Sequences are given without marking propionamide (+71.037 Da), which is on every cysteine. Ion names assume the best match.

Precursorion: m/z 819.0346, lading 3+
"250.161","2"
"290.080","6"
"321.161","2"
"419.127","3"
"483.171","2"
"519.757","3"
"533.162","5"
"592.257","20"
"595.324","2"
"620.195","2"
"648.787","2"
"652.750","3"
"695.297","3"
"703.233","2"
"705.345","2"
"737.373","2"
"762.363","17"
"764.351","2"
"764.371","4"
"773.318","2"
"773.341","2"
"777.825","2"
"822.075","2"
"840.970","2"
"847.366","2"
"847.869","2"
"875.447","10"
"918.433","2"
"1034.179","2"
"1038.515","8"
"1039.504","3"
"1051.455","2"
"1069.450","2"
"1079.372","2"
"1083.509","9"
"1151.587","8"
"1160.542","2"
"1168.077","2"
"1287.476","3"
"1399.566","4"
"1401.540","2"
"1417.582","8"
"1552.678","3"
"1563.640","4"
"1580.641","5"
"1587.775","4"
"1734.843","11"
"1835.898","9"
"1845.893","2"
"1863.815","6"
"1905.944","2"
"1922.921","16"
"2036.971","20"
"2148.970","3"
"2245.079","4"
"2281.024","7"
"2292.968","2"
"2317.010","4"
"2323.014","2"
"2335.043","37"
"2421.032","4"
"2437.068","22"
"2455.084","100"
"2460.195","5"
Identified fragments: [(321.161, "y2"), (592.257, "y4"), (705.345, "y5"), (762.363, "y6"), (875.447, "y7"), (1038.515, "y8"), (519.757, "y8^2"), (1151.587, "y9"), (737.373, "y12^2"), (1587.775, "y13"), (1734.843, "y14"), (1835.898, "y15"), (918.433, "y15^2"), (1922.921, "y16"), (2036.971, "y17"), (1083.509, "y18^2"), (2281.024, "y19"), (290.080, "b2"), (419.127, "b3"), (533.162, "b4"), (620.195, "b5"), (652.750, "b11^2"), (1417.582, "b12"), (1580.641, "b13"), (847.366, "b14^2"), (1863.815, "b16"), (2148.970, "y18-17"), (703.233, "b6-18"), (1079.372, "b9-17"), (1287.476, "b11-17"), (1399.566, "b12-18"), (1563.640, "b13-17"), (2455.084, "precursor"), (847.869, "b14^2 M+1")]
Sequence: CDENSTFNNHALYLGLPCCK (confidence 0.99)
PTMs: only the fixed ones | Monoisotopic mass: 2454.0766 Da | Mass error: +2.2 ppm | Intensity explained: 71% | From protein: Dedicator of cytokinesis protein 3 (DOCK3, Q8IZD9) | Organism: Homo sapiens

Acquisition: Sample origin: Homo sapiens. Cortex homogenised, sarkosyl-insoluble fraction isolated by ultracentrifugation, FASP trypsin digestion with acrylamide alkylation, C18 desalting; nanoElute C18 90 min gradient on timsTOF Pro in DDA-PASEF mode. Sample conditions: material: cerebral cortex; clinical group: chronic traumatic encephalopathy; extract: sarkosyl-insoluble fraction. Protease used: trypsin. Recorded on timsTOF Pro.